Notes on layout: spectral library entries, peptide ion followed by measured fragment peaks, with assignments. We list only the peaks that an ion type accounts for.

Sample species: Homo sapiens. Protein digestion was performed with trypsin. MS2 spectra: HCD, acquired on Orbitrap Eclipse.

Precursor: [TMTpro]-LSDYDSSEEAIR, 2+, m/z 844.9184
136.076 -> 9 imm. Y
157.133 -> 4 int(AI-CO)
158.092 -> 7 y1-NH3
175.071 -> 2 int(SS)
175.119 -> 50 y1
185.128 -> 3 int(AI)
199.071 -> 3 int(SE-H2O)
201.087 -> 3 int(EA)
203.066 -> 3 int(SD)
217.082 -> 3 int(SE)
241.082 -> 3 int(EE-H2O)
259.092 -> 4 int(EE)
271.176 -> 9 y2-NH3
279.097 -> 6 int(DY)
288.203 -> 7 y2
305.214 -> 17 cleaved tag
330.130 -> 3 int(EEA)
342.213 -> 6 y3-NH3
346.124 -> 4 int(SEE)
359.240 -> 32 y3
366.129 -> 2 int(SDY)
390.303 -> 12 a1
417.161 -> 4 int(SEEA)
418.298 -> 18 b1
433.157 -> 4 int(SSEE)
470.272 -> 3 y4-H2O
471.257 -> 3 y4-NH3
481.157 -> 4 int(SDYD)
488.282 -> 27 y4
505.330 -> 6 b2
617.325 -> 4 y5
620.357 -> 22 b3
704.357 -> 7 y6
773.378 -> 7 y7-H2O
783.419 -> 6 b4
791.388 -> 100 y7
889.388 -> 5 y8-NH3
898.445 -> 15 b5
906.414 -> 7 y8
985.481 -> 5 b6
1051.467 -> 5 y9-H2O
1054.499 -> 7 b7-H2O
1069.477 -> 55 y9
1072.510 -> 3 b7
1167.484 -> 3 y10-NH3
1184.503 -> 5 y10
1201.554 -> 6 b8
1253.523 -> 3 y11-H2O
1271.536 -> 19 y11
1330.594 -> 5 b9
Conf.: 0.99

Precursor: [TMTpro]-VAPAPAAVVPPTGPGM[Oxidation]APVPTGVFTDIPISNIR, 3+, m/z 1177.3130
112.086 -> 6 imm. R-NH3
169.096 -> 15 int(AP)
171.112 -> 6 int(AV)
175.118 -> 16 y1
197.128 -> 8 int(VP)
199.107 -> 6 int(PT)
238.118 -> 7 int(PTG-H2O)
240.133 -> 16 int(APA)
256.128 -> 12 int(PTG)
302.116 -> 6 int(PGM[Oxidation])
305.213 -> 18 cleaved tag
339.202 -> 9 int(PAAV)
353.181 -> 11 int(PPTG)
373.153 -> 7 int(PGM[Oxidation]A)
376.287 -> 19 a1
404.282 -> 52 b1
408.223 -> 7 int(PAPAA)
475.318 -> 72 b2
489.277 -> 7 y4
507.292 -> 9 int(PAPAAV)
525.300 -> 10 int(PISNI)
572.371 -> 6 b3
615.411 -> 12 a4
643.408 -> 100 b4
682.385 -> 13 y6-NH3
699.413 -> 50 y6
811.496 -> 19 b6
812.497 -> 65 y7
882.533 -> 30 b7
981.602 -> 34 b8
1080.669 -> 22 b9
1175.639 -> 14 y10
1331.730 -> 7 y12
1529.826 -> 23 y14
1725.942 -> 18 y16
Conf.: 0.98

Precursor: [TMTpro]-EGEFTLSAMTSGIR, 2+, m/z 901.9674
120.081 -> 65 imm. F
158.092 -> 21 y1-NH3
175.119 -> 100 y1
288.202 -> 13 y2
305.214 -> 70 cleaved tag
345.224 -> 15 y3
434.257 -> 33 b1
592.324 -> 17 a3
620.320 -> 28 b3
767.388 -> 27 b4
850.424 -> 25 b5-H2O
868.436 -> 27 b5
935.494 -> 16 y9
981.527 -> 16 b6
1183.613 -> 31 y11
1369.680 -> 47 y13
Conf.: 0.99

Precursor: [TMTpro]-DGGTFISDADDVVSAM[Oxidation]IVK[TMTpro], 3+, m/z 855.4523
120.080 -> 14 imm. F
274.102 -> 10 int(SDA)
305.213 -> 15 cleaved tag
420.240 -> 16 b1
451.318 -> 100 y1
534.282 -> 9 b3
550.386 -> 92 y2
635.329 -> 40 b4
663.470 -> 31 y3
746.504 -> 17 y4-CH4SO
782.397 -> 87 b5
810.504 -> 17 y4
817.542 -> 10 y5-CH4SO
895.481 -> 87 b6
904.576 -> 18 y6-CH4SO
968.571 -> 9 y6
1097.544 -> 16 b8
1102.714 -> 10 y8-CH4SO
1398.628 -> 22 b11
1497.699 -> 10 b12
1498.702 -> 13 b12 13C
Conf.: 0.99